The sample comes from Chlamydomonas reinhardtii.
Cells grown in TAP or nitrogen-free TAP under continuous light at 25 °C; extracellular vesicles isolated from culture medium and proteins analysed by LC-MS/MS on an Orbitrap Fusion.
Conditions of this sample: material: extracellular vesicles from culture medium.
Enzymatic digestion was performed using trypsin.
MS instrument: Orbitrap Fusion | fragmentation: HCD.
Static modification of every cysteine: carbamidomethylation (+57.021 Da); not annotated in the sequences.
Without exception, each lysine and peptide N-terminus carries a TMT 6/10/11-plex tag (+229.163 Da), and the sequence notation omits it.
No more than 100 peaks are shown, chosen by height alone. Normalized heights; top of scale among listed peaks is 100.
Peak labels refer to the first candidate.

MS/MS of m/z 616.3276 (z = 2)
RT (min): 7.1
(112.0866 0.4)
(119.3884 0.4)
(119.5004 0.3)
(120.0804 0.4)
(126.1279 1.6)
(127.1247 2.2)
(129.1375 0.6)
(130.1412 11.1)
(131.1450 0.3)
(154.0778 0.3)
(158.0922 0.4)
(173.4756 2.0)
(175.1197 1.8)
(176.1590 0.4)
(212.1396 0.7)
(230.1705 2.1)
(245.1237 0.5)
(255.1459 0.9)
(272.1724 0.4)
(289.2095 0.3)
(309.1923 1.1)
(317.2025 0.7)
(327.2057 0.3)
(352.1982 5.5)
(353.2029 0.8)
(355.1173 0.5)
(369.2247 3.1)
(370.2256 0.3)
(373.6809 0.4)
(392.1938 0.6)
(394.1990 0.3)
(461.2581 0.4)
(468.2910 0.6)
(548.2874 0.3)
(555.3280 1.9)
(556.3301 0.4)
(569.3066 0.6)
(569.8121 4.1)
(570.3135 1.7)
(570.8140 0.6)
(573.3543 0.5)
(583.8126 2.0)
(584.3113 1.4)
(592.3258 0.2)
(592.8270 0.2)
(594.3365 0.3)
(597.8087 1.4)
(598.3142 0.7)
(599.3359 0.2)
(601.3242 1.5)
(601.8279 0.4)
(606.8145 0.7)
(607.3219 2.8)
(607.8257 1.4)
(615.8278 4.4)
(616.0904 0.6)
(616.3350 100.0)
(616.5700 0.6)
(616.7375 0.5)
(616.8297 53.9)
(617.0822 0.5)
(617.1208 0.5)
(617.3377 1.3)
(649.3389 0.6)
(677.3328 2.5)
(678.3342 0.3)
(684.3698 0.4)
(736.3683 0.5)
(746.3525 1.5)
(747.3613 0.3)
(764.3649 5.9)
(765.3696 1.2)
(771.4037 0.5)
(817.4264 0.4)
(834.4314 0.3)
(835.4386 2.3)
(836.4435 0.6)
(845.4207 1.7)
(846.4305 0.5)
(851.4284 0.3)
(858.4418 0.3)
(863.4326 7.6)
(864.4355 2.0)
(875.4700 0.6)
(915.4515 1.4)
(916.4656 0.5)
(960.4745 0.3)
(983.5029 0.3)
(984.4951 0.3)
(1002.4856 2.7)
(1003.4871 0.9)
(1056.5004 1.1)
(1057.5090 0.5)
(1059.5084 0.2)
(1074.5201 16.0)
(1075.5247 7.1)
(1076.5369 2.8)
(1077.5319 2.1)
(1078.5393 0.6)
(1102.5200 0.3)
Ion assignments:
- tag reporter, 130.14
- b7, 863.43
- b6, 764.36
- y3-NH3, 352.20
- y3, 369.22
- precursor-H2O++, 607.32
- b5, 677.33
- a7, 835.44
- tag reporter, 127.12
- cleaved tag, 230.17
- b7 iso1, 864.44
- y5, 555.33
- y1, 175.12
- b7-H2O, 845.42
- tag reporter, 126.13
- b6-H2O, 746.35
- y9, 915.45
- precursor-H2O++ iso1, 607.83
- b6 iso1, 765.37
- y2-NH3, 255.15
- y3-NH3 iso1, 353.20
- b1, 317.20
- y4, 468.29
- a5, 649.34
- a7 iso1, 836.44
- tag reporter, 129.14
- y7, 771.40
- b7-H2O iso1, 846.43
- a6, 736.37
- y5 iso1, 556.33
- y1-NH3, 158.09
- y2, 272.17
- immonium R-NH3, 112.09
- b3, 461.26
- y6, 684.37
- a1, 289.21
- y3 iso1, 370.23
- y8, 858.44
- b5 iso1, 678.33
- b8, 960.47
- b6-H2O iso1, 747.36
- b4, 548.29
- tag reporter, 131.15
First choice: SGSSESVPPR [secure, 99%]
Modified residues: only the fixed ones
Chemical formula: C48[13C]4H87N14[15N]O19
Bonds covered: 9 of 9
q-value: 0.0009
Neutral mass: 1230.641 Da
Residues whose order the peaks leave open: none